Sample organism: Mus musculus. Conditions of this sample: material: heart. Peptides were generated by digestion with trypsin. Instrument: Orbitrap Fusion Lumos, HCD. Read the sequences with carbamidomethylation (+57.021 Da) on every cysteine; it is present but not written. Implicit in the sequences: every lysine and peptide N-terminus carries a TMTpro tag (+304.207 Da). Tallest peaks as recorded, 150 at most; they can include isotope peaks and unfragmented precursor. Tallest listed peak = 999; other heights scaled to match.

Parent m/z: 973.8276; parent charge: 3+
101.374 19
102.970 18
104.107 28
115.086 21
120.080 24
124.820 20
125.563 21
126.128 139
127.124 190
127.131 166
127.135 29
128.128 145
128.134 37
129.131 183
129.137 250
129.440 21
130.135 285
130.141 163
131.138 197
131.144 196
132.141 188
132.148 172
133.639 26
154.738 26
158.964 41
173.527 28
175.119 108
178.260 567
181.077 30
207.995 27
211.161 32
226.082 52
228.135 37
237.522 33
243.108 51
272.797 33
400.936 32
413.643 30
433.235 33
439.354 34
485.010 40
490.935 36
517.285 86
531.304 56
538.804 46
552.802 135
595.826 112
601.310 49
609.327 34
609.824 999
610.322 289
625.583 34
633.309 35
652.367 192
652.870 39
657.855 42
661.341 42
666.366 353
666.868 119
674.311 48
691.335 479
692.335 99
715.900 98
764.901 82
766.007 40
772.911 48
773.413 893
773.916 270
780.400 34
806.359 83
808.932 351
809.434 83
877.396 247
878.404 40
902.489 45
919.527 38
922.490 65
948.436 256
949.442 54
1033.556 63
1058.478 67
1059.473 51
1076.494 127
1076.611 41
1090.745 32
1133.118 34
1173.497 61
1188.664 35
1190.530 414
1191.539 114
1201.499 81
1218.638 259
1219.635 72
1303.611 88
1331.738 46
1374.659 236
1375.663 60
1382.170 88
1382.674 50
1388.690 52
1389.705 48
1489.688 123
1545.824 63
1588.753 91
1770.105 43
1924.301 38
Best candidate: ERESLNANIVDAINQAADCWGIR (very high)
Mods: only the fixed ones
Formula: C117[13C]7H200N36[15N]2O41S
Monoisotopic mass: 2918.4629 Da
Precursor mass error: -0.7 ppm
Explained intensity: 79%
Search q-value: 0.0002
Taxon: Mus musculus
Precursor neutral mass: 2918.461 Da
Order not shown by the fragments: E1-N6, W20-I22
Marked peaks: 126.128 [reporter ion], 127.124 [reporter ion], 127.131 [reporter ion], 127.135 [reporter ion], 128.128 [reporter ion], 128.134 [reporter ion], 129.131 [reporter ion], 129.137 [reporter ion], 130.135 [reporter ion], 130.141 [reporter ion], 131.138 [reporter ion], 131.144 [reporter ion], 132.141 [reporter ion], 132.148 [reporter ion], 175.119 [y1], 228.135 [internal-LN], 243.108 [internal-NQ], 517.285 [b6^2], 531.304 [y4], 552.802 [b7^2], 601.310 [b8-17^2], 609.824 [b8^2], 610.322 [b8^2 13C], 657.855 [b9-17^2], 666.366 [b9^2], 666.868 [b9^2 13C], 674.311 [y5-17], 691.335 [y5], 692.335 [y5 13C], 715.900 [b10^2], 764.901 [b11-17^2], 773.413 [b11^2], 773.916 [b11^2 13C], 806.359 [y6], 808.932 [b12^2], 809.434 [b12^2 13C], 877.396 [y7], 878.404 [y7 13C], 902.489 [b5-17], 922.490 [b14^2], 948.436 [y8], 949.442 [y8 13C], 1033.556 [b6], 1058.478 [y9-18], 1059.473 [y9-18 13C], 1076.494 [y9], 1190.530 [y10], 1191.539 [y10 13C], 1218.638 [b8], 1219.635 [b8 13C], 1303.611 [y11], 1374.659 [y12], 1375.663 [y12 13C], 1489.688 [y13], 1545.824 [b11], 1588.753 [y14]